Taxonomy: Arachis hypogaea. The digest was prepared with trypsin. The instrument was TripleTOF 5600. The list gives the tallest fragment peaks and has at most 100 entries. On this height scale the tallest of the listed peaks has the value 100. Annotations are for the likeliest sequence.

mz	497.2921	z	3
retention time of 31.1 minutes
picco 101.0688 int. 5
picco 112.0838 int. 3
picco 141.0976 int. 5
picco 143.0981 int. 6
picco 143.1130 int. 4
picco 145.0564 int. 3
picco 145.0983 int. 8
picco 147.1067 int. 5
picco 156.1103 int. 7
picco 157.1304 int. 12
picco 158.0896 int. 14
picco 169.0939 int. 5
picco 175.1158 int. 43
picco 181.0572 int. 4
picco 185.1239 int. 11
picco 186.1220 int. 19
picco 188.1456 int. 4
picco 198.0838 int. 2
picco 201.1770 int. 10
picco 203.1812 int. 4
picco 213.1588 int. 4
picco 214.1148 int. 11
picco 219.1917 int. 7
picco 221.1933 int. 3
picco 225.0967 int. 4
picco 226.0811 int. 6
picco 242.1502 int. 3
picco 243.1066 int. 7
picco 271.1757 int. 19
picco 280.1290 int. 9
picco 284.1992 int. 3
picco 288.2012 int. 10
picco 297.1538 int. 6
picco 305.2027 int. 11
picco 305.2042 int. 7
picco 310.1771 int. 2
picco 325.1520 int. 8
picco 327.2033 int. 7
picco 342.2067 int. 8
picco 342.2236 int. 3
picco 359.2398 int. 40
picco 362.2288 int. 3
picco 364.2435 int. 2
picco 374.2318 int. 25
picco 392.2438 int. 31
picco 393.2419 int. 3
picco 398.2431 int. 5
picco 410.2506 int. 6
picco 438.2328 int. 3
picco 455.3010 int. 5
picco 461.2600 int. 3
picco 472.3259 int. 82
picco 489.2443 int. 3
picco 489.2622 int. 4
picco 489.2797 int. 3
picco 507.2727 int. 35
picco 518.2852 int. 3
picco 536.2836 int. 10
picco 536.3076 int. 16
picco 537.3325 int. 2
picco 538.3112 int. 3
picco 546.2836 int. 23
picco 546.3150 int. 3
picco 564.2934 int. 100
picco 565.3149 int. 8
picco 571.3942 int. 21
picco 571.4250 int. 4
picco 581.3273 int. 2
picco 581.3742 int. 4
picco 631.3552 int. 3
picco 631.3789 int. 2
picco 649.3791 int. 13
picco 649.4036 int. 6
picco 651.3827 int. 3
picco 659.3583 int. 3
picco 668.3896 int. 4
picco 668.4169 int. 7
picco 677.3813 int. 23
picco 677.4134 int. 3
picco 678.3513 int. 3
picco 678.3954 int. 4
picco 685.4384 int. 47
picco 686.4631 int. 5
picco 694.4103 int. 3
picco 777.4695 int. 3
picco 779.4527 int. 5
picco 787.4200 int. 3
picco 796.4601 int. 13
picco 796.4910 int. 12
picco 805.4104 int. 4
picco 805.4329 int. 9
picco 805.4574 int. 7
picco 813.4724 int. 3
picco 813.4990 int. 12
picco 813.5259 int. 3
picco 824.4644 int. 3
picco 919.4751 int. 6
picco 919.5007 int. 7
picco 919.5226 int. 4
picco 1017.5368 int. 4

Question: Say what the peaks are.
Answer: 175.1158 y1 +R, 288.2012 y2 +L, 359.2398 y3 +A, 472.3259 y4 +L, 571.3942 y5 +V, 685.4384 y6 +N, 813.4990 y7 +Q, 392.2438 b1 +(+304.21)-S, 507.2727 b2 +N(+0.98), 564.2934 b3 +G, 677.3813 b4 +L, 805.4329 b5 +Q, 919.4751 b6 +N, 158.0896 y1-NH3, 271.1757 y2-NH3, 455.3010 y4-NH3, 668.4169 y6-NH3, 796.4601 y7-NH3, 489.2622 b2-H2O, 546.2836 b3-H2O, 659.3583 b4-H2O, 787.4200 b5-H2O, 364.2435 a1, 536.3076 a3, 649.3791 a4, 213.1588 int VL, 242.1502 int LQ, 243.1066 int QN, 284.1992 int VLA, 327.2033 int NVL, 398.2431 int NVLA

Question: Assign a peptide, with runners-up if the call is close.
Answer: (+304.21)-SN(+0.98)GLQNVLALR
P(correct): 0.99

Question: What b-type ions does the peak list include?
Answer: b1, b2, b3, b4, b5 and b6.

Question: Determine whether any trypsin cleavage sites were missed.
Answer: No site was missed.

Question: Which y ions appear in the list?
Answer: y1, y2, y3, y4, y5, y6 and y7.

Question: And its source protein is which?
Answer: Methylenetetrahydrofolate reductase (Ahy_A01g003736, A0A445ETR1), residues 103 to 113 (not unique: other genes encoding it, 1).